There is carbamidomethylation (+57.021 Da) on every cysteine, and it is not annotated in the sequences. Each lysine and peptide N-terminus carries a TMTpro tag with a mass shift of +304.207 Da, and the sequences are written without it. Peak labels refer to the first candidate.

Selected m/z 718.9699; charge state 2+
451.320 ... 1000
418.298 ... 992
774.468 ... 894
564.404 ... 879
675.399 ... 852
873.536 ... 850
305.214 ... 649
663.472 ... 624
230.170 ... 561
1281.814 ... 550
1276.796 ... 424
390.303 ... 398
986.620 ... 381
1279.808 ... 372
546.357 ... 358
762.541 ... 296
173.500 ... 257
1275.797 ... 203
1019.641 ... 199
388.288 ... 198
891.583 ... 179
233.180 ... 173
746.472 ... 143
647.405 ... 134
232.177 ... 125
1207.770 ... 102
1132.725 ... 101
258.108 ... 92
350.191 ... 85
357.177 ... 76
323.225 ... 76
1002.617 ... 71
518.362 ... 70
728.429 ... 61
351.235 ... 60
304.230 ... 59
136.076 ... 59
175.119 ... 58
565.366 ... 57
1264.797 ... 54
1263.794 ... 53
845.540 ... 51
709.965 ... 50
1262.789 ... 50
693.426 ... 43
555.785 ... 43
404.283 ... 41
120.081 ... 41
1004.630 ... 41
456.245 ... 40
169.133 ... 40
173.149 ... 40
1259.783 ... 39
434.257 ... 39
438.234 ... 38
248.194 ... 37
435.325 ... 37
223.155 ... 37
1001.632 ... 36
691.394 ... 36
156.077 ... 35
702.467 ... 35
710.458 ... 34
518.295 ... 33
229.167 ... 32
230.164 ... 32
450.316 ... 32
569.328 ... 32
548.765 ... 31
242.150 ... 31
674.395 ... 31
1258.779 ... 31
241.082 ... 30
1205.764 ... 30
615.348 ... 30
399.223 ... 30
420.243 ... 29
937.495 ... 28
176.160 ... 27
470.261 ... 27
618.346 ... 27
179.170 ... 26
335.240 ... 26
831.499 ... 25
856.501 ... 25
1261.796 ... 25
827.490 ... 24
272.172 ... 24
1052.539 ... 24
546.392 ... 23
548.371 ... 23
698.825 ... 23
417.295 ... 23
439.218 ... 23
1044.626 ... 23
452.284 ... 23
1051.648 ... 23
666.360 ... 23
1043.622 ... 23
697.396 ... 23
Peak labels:
451.320  y1 +K
564.404  y2 +L
663.472  y3 +V
762.541  y4 +V
891.583  y5 +E
1019.641  y6 +Q
418.298  b1 +L
546.357  b2 +Q
675.399  b3 +E
774.468  b4 +V
873.536  b5 +V
986.620  b6 +L
546.392  y2-H2O
1001.632  y6-H2O
1002.617  y6-NH3
856.501  b5-NH3
390.303  a1
518.362  a2
647.405  a3
746.472  a4
845.540  a5
709.965  p-H2O(2+)
710.458  p-NH3(2+)
258.108  internal-QE
357.177  internal-QEV
456.245  internal-QEVV
305.214  cleaved tag
Rank 1: LQEVVLK
Assignment confidence: confident, 99%
Other contenders: nothing close
PTMs: only the fixed ones; Formula: C54[13C]14H119N11[15N]4O17; Monoisotopic mass: 1435.9259 Da; Error: -0.5 ppm; Explained intensity: 64%; Source protein: Apoptosis-inducing factor 3 (Aifm3, D3ZF03); Taxon: Rattus norvegicus; Measured neutral mass: 1435.925 Da

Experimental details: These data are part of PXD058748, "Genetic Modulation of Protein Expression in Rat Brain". Organism of origin: Rattus norvegicus. For digestion, trypsin was used. Fragmentation was carried out by HCD, with Orbitrap Fusion as the instrument.